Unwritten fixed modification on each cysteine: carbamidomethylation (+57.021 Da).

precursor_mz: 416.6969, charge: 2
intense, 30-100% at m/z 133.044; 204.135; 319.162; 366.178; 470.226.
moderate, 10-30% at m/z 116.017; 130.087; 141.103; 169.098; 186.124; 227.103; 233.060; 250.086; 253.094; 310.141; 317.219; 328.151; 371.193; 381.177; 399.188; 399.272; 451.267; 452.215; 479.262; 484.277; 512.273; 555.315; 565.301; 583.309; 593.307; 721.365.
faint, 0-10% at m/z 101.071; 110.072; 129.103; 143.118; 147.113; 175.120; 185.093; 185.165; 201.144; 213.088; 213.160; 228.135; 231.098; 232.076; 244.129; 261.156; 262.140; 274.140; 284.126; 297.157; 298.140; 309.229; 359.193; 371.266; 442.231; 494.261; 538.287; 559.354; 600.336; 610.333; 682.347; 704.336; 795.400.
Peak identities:
250.086 y2
169.098 b2
298.140 b3
399.188 b4
470.226 b5
583.309 b6
232.076 y2-H2O
381.177 b4-H2O
452.215 b5-H2O
565.301 b6-H2O
141.103 a2
371.193 a4
442.231 a5
555.315 a6
310.141 internal PET-H2O
328.151 internal PET
512.273 internal PETAL
133.044 imm(C(cam))
Possible identities:
1. APETALCA (0.98)
Monoisotopic mass: 831.3797 Da | Mass error: -0.5 ppm | Explained intensity: 40% | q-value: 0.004 | Taxon: Apis mellifera | Peptide ends: one end was not made by the enzyme | Order not fixed by the main ion series: A1-P2, C7-A8

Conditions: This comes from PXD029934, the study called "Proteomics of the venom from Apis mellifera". Species: Apis mellifera. Experimental condition: material: crude venom. For digestion, trypsin was used. The spectra were recorded on Q Exactive HF-X.